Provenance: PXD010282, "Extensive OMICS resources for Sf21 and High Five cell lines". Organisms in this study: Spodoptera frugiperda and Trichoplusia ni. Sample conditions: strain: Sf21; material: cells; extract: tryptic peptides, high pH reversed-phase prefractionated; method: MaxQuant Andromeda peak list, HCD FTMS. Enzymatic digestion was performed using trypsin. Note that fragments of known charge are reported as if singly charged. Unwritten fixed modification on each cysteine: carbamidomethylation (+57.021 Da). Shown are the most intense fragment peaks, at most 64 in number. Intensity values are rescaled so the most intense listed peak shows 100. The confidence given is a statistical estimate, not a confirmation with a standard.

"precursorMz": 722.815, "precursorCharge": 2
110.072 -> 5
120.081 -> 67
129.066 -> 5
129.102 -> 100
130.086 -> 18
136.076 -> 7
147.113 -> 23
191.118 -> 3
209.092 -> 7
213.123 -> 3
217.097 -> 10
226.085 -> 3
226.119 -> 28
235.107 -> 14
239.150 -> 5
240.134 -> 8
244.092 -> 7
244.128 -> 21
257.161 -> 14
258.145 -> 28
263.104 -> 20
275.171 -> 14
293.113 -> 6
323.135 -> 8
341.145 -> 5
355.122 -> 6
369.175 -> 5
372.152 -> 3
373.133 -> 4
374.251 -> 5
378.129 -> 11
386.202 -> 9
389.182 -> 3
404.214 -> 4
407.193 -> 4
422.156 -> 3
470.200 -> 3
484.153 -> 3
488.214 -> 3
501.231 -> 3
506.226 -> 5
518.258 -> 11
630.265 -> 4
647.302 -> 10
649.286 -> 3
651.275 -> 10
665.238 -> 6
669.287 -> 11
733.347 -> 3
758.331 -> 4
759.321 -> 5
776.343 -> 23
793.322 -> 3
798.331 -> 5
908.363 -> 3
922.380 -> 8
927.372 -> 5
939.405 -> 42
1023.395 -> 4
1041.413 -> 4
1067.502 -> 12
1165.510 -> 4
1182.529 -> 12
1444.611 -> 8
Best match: FDDKYEENEQK (99%)
Mods: none | Molecular formula: C62H89N15O25 | Explained intensity: 80%
Identified fragments:
ion	m/z
imm(F)	120.081
y1-H2O	129.102
y1-NH3	130.086
imm(Y)	136.076
y1	147.113
a2	235.107
internal EN	244.092
internal DK	244.128
y2-H2O	257.161
y2-NH3	258.145
b2	263.104
y2	275.171
internal YE	293.113
internal EEN-H2O	355.122
internal NEQ	372.152
internal EEN	373.133
b3	378.129
y3-H2O	386.202
y3	404.214
internal DKY	407.193
internal YEE	422.156
b4-H2O	488.214
y4-NH3	501.231
b4	506.226
y4	518.258
y5	647.302
y10^2	649.286
b5-H2O	651.275
b5	669.287
y6-H2O	758.331
y6-NH3	759.321
y6	776.343
b6	798.331
y7-NH3	922.380
b7	927.372
y7	939.405
b8	1041.413
y8	1067.502
y9-NH3	1165.510
y9	1182.529